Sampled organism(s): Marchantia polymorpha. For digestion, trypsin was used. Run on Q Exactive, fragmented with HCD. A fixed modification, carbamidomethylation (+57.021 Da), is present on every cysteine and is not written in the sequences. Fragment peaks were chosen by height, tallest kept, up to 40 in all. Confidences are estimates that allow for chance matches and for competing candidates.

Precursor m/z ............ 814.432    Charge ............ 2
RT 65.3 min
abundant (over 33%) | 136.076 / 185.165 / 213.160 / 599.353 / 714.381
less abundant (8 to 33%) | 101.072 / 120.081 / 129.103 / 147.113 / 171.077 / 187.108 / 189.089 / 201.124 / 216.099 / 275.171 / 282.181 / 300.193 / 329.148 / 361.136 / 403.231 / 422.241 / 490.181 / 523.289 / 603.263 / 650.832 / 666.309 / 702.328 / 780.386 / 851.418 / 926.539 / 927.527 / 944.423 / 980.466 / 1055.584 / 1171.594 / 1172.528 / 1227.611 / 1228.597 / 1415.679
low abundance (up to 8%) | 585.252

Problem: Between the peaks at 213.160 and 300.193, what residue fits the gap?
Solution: Subtraction gives 87.033, which matches the residue mass of serine (S) (87.032).

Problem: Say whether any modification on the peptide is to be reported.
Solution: None.

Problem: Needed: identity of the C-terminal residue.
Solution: K, lysine.

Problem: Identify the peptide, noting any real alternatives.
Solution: VLSTGDELVDPVQGAK
Est. probability: 0.99

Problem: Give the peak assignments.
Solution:
101.072: immonium Q
129.103: y1-H2O
147.113: y1
171.077: internal ST-H2O
185.165: a2
189.089: internal ST
201.124: y2-NH3
213.160: b2
275.171: y3
282.181: b3-H2O
300.193: b3
361.136: internal STGD
403.231: y4
599.353: y6
702.328: b7
714.381: y7
926.539: y9
1055.584: y10
1227.611: y12

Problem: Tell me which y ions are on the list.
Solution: y1, y3, y4, y6, y7, y9, y10 and y12.

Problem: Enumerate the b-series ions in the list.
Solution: b2, b3 and b7.

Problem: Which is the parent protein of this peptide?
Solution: Molybdopterin biosynthesis protein CNX1 (AXG93_4295s1190, A0A176WB58), residues 168 to 183; it is shared, with other genes numbering 1.

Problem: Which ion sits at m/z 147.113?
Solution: m/z 147.113 is y1: the last residue (K), charge 1+.